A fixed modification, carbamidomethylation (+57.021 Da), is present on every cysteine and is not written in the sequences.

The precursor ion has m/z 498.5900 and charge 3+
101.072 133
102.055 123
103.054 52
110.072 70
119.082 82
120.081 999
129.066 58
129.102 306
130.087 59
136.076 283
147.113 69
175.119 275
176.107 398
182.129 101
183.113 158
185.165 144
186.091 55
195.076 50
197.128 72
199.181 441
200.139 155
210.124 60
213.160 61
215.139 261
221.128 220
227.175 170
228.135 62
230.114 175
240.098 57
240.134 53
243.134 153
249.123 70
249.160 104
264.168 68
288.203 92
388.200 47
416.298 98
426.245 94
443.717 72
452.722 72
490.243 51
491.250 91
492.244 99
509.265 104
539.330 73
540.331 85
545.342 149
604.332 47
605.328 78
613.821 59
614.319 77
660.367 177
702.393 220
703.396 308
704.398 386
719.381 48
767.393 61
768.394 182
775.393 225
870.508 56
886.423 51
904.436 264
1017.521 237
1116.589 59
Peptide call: FTQVLEDDEKIR selected as M+1 (confidence 55%); alternatively FTQ[+0.9840]VLEDDEKIR (confidence 35%)
Protein match: Sister chromatid cohesion protein PDS5 homolog B (PDS5B, Q9NTI5)
Residues: 549-560
Protein's organism: Homo sapiens
Peak labels (best match): [(101.07, "Q immonium"), (102.06, "E immonium"), (120.08, "F immonium"), (175.12, "y1"), (200.14, "y3-NH3(2+)"), (221.13, "a2"), (249.12, "b2"), (264.17, "y4-H2O(2+)"), (288.20, "y2"), (388.20, "y6(2+)"), (416.30, "y3"), (443.72, "y7-H2O(2+)"), (452.72, "y7(2+)"), (509.27, "y8(2+)"), (545.34, "y4"), (613.82, "y10-H2O(2+)"), (614.32, "y10-NH3(2+)"), (660.37, "y5"), (775.39, "y6"), (886.42, "y7-H2O"), (904.44, "y7"), (1017.52, "y8"), (1116.59, "y9")]

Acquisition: The specimen is from Homo sapiens. The sample: material: peripheral blood mononuclear cells; treatment: inflammatory stimulation; extract: nuclear proteins; method: Q Exactive LC-MS/MS. Protein cleavage by trypsin. The peptide ions were fragmented by HCD.